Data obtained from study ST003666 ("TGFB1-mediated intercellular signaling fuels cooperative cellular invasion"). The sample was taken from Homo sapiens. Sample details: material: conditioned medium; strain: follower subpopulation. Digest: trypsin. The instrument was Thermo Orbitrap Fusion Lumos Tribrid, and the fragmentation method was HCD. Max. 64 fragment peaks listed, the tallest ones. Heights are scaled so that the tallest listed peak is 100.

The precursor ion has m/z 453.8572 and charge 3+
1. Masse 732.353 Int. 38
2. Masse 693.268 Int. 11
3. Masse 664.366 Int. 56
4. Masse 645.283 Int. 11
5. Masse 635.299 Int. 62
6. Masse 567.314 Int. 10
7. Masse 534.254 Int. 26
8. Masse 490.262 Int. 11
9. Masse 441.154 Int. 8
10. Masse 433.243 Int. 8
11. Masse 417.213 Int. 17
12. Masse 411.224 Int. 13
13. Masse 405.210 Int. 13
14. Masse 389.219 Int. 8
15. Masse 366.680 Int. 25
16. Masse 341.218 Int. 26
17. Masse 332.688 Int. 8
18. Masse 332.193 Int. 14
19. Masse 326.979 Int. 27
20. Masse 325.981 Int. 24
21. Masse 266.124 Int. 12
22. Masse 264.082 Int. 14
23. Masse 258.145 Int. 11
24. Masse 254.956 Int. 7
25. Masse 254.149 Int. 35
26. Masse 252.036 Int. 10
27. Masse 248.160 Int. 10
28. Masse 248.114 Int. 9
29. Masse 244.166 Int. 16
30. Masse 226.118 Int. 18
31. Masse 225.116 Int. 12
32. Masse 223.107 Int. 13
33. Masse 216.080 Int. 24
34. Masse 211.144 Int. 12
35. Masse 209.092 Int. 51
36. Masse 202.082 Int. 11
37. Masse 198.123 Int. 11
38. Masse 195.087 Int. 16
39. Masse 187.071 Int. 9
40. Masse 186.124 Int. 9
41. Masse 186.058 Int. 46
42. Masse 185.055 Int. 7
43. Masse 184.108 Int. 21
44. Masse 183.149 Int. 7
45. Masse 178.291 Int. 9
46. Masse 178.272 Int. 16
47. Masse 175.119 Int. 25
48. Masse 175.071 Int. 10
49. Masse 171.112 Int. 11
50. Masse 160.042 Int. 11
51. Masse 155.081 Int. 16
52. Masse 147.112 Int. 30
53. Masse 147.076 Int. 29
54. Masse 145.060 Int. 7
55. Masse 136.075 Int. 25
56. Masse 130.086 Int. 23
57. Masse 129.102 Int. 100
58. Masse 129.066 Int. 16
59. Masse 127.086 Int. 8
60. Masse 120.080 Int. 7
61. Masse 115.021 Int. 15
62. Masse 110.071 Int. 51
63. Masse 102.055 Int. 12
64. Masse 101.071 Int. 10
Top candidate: AQHGMDDDGTGQK
Estimated confidence: highly likely
Close rivals: none found
Precursor error: -1.7 ppm
Cleavages seen: 4 of 12
From protein: Gelsolin (GSN, P06396)
Residues: 435-447
Taxon: Homo sapiens
Observed mass: 1358.550 Da
Residues whose order the peaks leave open: A1-D8, G11-Q12
Peak identities: 101.07 = imm Q | 110.07 = imm H | 129.10 = y1-H2O | 130.09 = y1-NH3 | 147.11 = y1 | 258.15 = y2-NH3 | 332.19 = y3 | 433.24 = y4 | 490.26 = y5